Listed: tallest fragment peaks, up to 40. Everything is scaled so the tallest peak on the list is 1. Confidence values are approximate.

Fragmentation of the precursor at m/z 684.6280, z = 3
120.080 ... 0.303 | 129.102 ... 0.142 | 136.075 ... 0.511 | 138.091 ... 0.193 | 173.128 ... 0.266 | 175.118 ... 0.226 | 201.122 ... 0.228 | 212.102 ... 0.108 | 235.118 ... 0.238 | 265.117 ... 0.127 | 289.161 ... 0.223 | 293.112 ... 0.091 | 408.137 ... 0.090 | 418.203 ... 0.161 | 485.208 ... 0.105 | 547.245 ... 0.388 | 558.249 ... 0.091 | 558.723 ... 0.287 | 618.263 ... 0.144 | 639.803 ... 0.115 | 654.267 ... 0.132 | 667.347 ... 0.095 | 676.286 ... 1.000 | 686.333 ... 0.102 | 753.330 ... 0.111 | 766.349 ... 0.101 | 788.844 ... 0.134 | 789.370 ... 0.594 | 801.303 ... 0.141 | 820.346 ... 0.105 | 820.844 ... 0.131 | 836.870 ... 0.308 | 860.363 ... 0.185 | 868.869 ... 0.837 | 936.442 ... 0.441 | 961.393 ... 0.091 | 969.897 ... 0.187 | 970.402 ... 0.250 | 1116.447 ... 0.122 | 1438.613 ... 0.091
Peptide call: ISDPHQM(diox)QM(ox)FLEEENR, 85%
Mods: dioxidation on M7 and oxidation on M9; Bond coverage: 12 of 15; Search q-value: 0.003; Protein's organism: Nitrososphaera viennensis; Residues whose order the peaks leave open: H5-Q8
Peak identities: 676.286 (y5) | 868.869 (y13++) | 789.370 (y6) | 936.442 (y7) | 547.245 (y4) | 836.870 (y13-CH4SO++) | 120.080 (imm F) | 558.723 (b9++) | 173.128 (a2) | 970.402 (y15++ iso1) | 235.118 (int. PH) | 201.122 (b2) | 175.118 (y1) | 289.161 (y2) | 969.897 (y15++) | 860.363 (y13-NH3++) | 418.203 (y3) | 801.303 (int. PHQM(diox)QM(ox)) | 654.267 (int. PHQM(diox)Q) | 820.844 (y12++ iso1) | 265.117 (y4-H2O++) | 1116.447 (b9) | 820.346 (y12++) | 485.208 (b8++) | 961.393 (y15-NH3++) | 1438.613 (y11-CH4SO)

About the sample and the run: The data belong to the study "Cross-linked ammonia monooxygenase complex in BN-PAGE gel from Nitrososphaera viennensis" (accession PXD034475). Sample: Nitrososphaera viennensis EN76. Experimental condition: strain: EN76; material: membrane protein complex (ammonia monooxygenase band); treatment: DSSO cross-linking; medium: freshwater medium with ammonium chloride and pyruvate, continuous culture; extract: DDM membrane extract, BN-PAGE band 7. Peptides were generated by digestion with trypsin. Fragmentation was carried out by HCD, with Q Exactive HF as the instrument.